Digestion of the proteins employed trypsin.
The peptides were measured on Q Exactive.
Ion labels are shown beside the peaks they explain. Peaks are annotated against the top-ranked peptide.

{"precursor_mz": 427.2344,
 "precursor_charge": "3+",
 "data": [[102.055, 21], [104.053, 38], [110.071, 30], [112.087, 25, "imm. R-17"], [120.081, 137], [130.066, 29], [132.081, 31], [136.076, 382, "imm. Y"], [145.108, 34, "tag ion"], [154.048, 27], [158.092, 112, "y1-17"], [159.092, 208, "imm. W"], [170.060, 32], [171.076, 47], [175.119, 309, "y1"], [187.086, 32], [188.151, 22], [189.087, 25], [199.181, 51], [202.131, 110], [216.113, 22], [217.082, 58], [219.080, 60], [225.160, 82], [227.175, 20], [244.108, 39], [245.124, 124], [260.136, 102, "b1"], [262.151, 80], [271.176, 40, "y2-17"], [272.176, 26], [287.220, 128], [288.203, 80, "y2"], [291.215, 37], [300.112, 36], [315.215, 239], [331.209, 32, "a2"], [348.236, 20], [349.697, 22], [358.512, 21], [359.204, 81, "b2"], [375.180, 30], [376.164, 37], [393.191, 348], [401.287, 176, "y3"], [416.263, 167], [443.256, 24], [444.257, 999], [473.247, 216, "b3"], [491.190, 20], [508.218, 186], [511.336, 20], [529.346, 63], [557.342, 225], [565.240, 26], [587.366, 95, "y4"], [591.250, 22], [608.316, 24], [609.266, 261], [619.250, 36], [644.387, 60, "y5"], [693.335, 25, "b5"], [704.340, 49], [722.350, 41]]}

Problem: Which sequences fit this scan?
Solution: [iTRAQ4plex]-DVNYGWLIR (99%)
Probable second peptide in the scan: [iTRAQ4plex]-GLEILTDMSR (3+), giving 262.151 [y2], 315.215 [b2], 393.191 [y3], 444.257 [b3], 508.218 [y4], 557.342 [b4], 609.266 [y5], 722.350 [y6]